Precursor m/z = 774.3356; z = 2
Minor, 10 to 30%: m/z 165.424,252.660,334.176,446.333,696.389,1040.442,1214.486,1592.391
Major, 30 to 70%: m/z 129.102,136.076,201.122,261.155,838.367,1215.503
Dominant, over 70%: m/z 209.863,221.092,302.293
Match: YGLSSSDGGGQYDNK (fairly confident)
PTMs: none | Formula: C64H94N18O27 | Calculated monoisotopic mass: 1546.6536 Da | Precursor error: +2.0 ppm | Intensity explained: 50% | Bond coverage: 4 of 14 | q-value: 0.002
Assignments:
y1-H2O	129.10
imm Y	136.08
internal LS	201.12
b2	221.09
y2	261.16
b3	334.18
y8	838.37
y12	1214.49

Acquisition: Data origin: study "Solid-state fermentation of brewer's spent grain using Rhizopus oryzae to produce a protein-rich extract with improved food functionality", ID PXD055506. The study covers Hordeum vulgare and Rhizopus arrhizus. Conditions of this sample: treatment: solid-state fermentation with Rhizopus oryzae; material: brewer's spent grain. The peptides result from digestion with trypsin. Instrument: Q Exactive HF; fragmentation: HCD.